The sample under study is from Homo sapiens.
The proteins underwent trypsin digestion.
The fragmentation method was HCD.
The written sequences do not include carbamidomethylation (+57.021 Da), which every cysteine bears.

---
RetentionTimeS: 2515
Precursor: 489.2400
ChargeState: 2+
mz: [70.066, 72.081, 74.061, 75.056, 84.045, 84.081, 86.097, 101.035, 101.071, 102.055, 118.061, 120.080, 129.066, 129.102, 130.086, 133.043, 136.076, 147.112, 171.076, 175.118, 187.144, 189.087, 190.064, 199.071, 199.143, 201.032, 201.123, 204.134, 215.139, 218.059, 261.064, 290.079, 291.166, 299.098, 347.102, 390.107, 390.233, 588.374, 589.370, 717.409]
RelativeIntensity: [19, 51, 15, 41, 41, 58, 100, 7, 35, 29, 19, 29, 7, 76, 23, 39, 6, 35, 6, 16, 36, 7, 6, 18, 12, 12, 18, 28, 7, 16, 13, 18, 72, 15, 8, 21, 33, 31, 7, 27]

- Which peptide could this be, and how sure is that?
  (carb)-GCEVVVSGK 99%

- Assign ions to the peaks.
  72.081 imm(V) | 84.045 imm(E-H2O) | 84.081 imm(K-NH3) | 101.035 b1+ | 102.055 imm(E) | 129.102 y1-H2O+ | 130.086 y1-NH3+ | 133.043 imm(C(cam)) | 147.112 y1+ | 204.134 y2+ | 261.064 b2+ | 291.166 y3+ | 390.107 b3+ | 390.233 y4+ | 588.374 y6+ | 717.409 y7+

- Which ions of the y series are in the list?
  y1, y2, y3, y4, y6 and y7.

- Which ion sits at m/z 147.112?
  The peak at m/z 147.112 is assigned to y1+, which represents the last residue (K), charge 1+.

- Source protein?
  Small ribosomal subunit protein uS3 (RPS3, P23396), residues 133 to 141.

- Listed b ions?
  b1, b2 and b3.